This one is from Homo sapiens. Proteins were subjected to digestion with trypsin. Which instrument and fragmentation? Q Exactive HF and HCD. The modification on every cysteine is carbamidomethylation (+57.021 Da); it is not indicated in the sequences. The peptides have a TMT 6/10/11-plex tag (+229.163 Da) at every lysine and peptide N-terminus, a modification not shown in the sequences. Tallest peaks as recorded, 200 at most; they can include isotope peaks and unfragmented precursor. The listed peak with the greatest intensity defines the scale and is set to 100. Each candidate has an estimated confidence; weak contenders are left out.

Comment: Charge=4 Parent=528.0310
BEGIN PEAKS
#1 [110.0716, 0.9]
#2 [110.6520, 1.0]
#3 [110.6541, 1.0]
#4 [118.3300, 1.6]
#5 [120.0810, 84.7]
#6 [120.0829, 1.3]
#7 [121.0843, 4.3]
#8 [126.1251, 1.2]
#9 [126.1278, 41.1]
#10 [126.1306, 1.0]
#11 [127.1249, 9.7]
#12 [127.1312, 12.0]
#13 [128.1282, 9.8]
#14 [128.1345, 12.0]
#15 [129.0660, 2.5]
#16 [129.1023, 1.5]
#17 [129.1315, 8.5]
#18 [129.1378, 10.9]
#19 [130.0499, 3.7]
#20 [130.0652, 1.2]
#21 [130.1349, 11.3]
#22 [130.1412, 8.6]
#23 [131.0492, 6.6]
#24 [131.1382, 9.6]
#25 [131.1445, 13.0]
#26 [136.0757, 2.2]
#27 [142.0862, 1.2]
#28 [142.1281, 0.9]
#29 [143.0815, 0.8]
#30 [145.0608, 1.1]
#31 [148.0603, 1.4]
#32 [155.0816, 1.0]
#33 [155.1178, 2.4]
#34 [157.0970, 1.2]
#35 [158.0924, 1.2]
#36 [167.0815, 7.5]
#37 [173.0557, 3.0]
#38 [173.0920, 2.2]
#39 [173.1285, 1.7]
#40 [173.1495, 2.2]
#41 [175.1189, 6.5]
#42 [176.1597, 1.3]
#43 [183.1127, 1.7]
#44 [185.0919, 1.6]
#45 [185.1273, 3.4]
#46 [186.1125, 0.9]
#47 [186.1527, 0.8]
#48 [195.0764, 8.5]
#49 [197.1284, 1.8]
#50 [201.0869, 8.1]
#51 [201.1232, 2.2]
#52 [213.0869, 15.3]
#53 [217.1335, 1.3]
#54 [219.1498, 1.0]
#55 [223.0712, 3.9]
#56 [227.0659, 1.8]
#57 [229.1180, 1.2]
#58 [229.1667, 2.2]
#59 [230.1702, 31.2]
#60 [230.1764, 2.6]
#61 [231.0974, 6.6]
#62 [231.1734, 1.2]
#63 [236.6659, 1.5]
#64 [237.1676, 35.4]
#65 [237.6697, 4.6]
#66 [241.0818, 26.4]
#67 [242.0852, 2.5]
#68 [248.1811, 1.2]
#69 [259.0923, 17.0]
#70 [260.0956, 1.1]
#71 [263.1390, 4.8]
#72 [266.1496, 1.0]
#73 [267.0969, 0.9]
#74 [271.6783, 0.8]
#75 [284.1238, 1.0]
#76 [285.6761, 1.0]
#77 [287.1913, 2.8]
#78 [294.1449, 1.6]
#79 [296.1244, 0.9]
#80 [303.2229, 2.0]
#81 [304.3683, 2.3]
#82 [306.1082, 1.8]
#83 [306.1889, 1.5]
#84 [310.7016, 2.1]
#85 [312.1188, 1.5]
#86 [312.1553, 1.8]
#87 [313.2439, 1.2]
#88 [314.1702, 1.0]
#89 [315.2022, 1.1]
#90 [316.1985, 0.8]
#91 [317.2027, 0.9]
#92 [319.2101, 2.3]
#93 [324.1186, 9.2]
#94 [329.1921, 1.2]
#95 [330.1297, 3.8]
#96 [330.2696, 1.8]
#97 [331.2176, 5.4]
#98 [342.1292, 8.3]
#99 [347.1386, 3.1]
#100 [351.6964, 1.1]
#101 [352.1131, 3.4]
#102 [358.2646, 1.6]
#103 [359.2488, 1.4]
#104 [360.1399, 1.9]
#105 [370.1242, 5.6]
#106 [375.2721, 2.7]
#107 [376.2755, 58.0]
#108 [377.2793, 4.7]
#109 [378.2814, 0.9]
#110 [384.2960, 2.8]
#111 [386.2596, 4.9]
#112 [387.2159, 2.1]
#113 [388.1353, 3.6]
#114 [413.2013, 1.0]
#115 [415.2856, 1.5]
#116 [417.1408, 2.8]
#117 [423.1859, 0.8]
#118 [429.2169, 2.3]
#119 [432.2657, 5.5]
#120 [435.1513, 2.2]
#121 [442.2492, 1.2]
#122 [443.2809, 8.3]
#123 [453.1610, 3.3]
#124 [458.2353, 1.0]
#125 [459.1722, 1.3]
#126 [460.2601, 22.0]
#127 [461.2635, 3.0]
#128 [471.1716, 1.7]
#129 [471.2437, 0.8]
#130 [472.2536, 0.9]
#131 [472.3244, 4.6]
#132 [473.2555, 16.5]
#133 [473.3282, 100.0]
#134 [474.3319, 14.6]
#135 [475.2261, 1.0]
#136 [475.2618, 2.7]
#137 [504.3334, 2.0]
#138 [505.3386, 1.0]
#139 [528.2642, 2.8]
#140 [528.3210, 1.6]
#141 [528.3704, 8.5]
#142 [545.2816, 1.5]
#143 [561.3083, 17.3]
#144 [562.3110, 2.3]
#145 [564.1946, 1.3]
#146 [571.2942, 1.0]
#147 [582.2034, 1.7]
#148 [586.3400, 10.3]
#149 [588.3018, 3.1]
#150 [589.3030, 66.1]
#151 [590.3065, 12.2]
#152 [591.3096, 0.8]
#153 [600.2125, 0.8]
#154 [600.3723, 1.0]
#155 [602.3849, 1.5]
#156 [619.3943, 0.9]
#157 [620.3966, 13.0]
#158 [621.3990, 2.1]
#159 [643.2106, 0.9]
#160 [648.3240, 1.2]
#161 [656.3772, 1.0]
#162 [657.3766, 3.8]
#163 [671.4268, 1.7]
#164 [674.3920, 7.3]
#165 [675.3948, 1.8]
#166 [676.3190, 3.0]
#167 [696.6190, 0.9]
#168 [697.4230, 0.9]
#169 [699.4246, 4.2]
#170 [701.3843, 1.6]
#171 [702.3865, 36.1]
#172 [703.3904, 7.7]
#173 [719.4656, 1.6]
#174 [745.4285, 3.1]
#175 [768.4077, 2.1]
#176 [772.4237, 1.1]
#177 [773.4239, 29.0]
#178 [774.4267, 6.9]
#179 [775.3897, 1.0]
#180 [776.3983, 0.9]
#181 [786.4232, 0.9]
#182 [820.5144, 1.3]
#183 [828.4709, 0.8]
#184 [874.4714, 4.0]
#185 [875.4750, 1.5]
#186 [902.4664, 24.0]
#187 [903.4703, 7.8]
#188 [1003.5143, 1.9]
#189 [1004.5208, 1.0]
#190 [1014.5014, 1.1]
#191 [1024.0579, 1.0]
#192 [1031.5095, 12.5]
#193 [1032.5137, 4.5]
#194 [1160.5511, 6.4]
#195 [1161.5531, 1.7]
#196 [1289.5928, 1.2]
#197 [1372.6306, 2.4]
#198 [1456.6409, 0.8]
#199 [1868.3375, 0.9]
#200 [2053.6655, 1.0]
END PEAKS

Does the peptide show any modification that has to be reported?
The answer is no.

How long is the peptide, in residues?
A total of 14 residues.

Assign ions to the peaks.
| m/z | ion |
|---|---|
| 376.2755 | y1 +K |
| 473.3282 | y2 +P |
| 237.1676 | y2++ |
| 620.3966 | y3 +F |
| 310.7016 | y3++ |
| 719.4656 | y4 +V |
| 820.5144 | y5 +T |
| 331.2176 | b1 +T |
| 460.2601 | b2 +E |
| 589.3030 | b3 +E |
| 702.3865 | b4 +I |
| 773.4239 | b5 +A |
| 902.4664 | b6 +E |
| 1031.5095 | b7 +E |
| 1160.5511 | b8 +E |
| 1289.5928 | b9 +E |
| 358.2646 | y1-H2O |
| 359.2488 | y1-NH3 |
| 602.3849 | y3-H2O |
| 442.2492 | b2-H2O |
| 571.2942 | b3-H2O |
| 1372.6306 | b10-H2O |
| 303.2229 | a1 |
| 432.2657 | a2 |
| 561.3083 | a3 |
| 674.3920 | a4 |
| 745.4285 | a5 |
| 874.4714 | a6 |
| 1003.5143 | a7 |
| 173.0920 | int. AE-CO |
| 173.1285 | int. TV-CO |
| 183.1127 | int. TV-H2O |
| 185.1273 | int. IA |
| 201.0869 | int. AE |
| 201.1232 | int. TV |
| 213.0869 | int. ET-H2O |
| 231.0974 | int. ET |
| 241.0818 | int. EE-H2O |
| 259.0923 | int. EE |
| 312.1188 | int. AEE-H2O |
| 314.1702 | int. EIA |
| 330.1297 | int. AEE |
| 342.1292 | int. EET-H2O |
| 360.1399 | int. EET |
| 370.1242 | int. EEE-H2O |
| 388.1353 | int. EEE |
| 459.1722 | int. AEEE |
| 120.0810 | imm F |
| 230.1702 | whole tag |
| 126.1251 | tag reporter |
| 126.1278 | tag reporter |
| 126.1306 | tag reporter |
| 127.1249 | tag reporter |
| 127.1312 | tag reporter |
| 128.1282 | tag reporter |
| 128.1345 | tag reporter |
| 129.1315 | tag reporter |
| 129.1378 | tag reporter |
| 130.1349 | tag reporter |
| 130.1412 | tag reporter |
| 131.1382 | tag reporter |
| 131.1445 | tag reporter |
| 121.0843 | imm F iso1 |
| 231.1734 | whole tag iso1 |
| 237.6697 | y2++ iso1 |
| 242.0852 | int. EE-H2O iso1 |
| 260.0956 | int. EE iso1 |
| 377.2793 | y1 iso1 |
| 378.2814 | y1 iso2 |
| 461.2635 | b2 iso1 |
| 474.3319 | y2 iso1 |
| 562.3110 | a3 iso1 |
| 590.3065 | b3 iso1 |
| 591.3096 | b3 iso2 |
| 621.3990 | y3 iso1 |
| 675.3948 | a4 iso1 |
| 703.3904 | b4 iso1 |
| 774.4267 | b5 iso1 |
| 875.4750 | a6 iso1 |
| 903.4703 | b6 iso1 |
| 1004.5208 | a7 iso1 |
| 1032.5137 | b7 iso1 |
| 1161.5531 | b8 iso1 |

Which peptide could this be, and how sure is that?
TEEIAEEEETVFPK
Conf.: 0.99